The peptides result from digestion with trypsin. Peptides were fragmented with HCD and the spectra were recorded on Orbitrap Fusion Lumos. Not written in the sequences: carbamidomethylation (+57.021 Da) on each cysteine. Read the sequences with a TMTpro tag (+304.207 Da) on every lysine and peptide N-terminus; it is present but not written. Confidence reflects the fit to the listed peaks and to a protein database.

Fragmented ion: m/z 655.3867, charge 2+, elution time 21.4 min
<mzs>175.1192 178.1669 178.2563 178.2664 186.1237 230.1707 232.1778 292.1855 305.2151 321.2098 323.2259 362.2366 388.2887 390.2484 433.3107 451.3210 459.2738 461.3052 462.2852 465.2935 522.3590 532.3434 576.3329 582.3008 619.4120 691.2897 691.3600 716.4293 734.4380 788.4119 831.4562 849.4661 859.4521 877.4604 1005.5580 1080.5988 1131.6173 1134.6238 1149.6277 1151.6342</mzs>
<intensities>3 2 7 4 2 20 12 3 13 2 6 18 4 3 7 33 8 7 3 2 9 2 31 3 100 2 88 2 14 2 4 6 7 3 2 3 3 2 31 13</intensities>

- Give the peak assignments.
  whole tag = 305.2151, b1 = 362.2366, a2 = 433.3107, y1 = 451.3210, b2 = 461.3052, y2 = 522.3590, b3 = 576.3329, y3 = 619.4120, b4 = 691.3600, y4-H2O = 716.4293, y4 = 734.4380, b5 = 788.4119, y5-H2O = 831.4562, y5 = 849.4661, b6 = 859.4521

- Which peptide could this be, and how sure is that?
  GVDDPAK
P(correct): 0.99

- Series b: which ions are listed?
  b1, b2, b3, b4, b5 and b6.

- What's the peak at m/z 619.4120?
  The peak at m/z 619.4120 is y3: the last 3 residues (PAK), charge 1+.

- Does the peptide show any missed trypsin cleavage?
  It has none.